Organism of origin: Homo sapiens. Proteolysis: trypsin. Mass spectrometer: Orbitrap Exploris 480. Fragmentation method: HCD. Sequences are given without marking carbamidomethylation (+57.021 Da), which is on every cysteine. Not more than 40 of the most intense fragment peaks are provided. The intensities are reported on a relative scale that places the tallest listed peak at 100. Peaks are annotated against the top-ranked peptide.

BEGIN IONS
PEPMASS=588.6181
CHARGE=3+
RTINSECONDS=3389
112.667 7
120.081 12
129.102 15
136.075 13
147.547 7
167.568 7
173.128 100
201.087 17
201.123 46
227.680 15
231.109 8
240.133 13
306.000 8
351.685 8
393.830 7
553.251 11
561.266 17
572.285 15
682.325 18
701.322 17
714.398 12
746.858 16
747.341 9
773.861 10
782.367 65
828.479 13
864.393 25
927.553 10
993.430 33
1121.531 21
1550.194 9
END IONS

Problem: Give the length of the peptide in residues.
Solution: Length: 14 residues.

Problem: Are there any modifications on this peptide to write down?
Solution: No, nothing to report.

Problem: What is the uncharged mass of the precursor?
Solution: 1762.832 Da, which is the difference m/z − 1.00728 multiplied by 3.

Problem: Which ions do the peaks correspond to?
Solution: 120.081 is imm(F), 136.075 is imm(Y), 173.128 is a2+, 201.087 is internal AE, 201.123 is b2+, 561.266 is y8++, 572.285 is y4+, 682.325 is y10++, 701.322 is y5+, 746.858 is y11++, 773.861 is y12-NH3++, 782.367 is y12++, 864.393 is y6+, 993.430 is y7+, 1121.531 is y8+

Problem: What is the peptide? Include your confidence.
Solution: SLAEIEKEYEYSFR (0.99)